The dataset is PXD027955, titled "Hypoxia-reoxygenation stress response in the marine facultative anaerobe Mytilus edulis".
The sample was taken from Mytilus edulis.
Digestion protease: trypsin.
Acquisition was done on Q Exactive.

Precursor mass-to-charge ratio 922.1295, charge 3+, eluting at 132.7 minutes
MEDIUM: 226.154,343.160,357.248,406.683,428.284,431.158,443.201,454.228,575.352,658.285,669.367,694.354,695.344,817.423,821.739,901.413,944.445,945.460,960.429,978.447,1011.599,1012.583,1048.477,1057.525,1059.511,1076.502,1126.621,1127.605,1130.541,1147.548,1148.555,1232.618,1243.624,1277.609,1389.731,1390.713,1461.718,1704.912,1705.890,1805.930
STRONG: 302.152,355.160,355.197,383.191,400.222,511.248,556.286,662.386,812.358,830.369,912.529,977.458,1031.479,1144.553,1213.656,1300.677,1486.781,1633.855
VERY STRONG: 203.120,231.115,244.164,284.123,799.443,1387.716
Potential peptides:
1. MVAPADVQM[Oxidation]TAFVSSSDVLHSFALPK	0.99
Mods: oxidation on M9
Molecular formula: C123H194N30O38S2
Error: +2.0 ppm
Bonds covered: 18 of 25
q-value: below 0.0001
Measured neutral mass: 2763.367 Da
Order not shown by the fragments: M1-V2, P4-M9, P25-K26
What each peak is: [(203.120, "a2"), (226.154, "y2-H2O"), (231.115, "b2"), (244.164, "y2"), (284.123, "internal PAD"), (302.152, "b3"), (343.160, "internal DVQ"), (355.160, "internal APAD"), (357.248, "y3"), (383.191, "internal PADV"), (400.222, "y7(2+)"), (428.284, "y4"), (443.201, "internal HSFA"), (511.248, "internal PADVQ"), (575.352, "y5"), (658.285, "internal PADVQM[Oxidation]"), (662.386, "y6"), (694.354, "y13(2+)"), (799.443, "y7"), (817.423, "y15(2+)"), (821.739, "y23(3+)"), (912.529, "y8"), (1011.599, "y9"), (1126.621, "y10"), (1213.656, "y11"), (1300.677, "y12"), (1387.716, "y13"), (1486.781, "y14"), (1633.855, "y15"), (1704.912, "y16"), (1805.930, "y17")]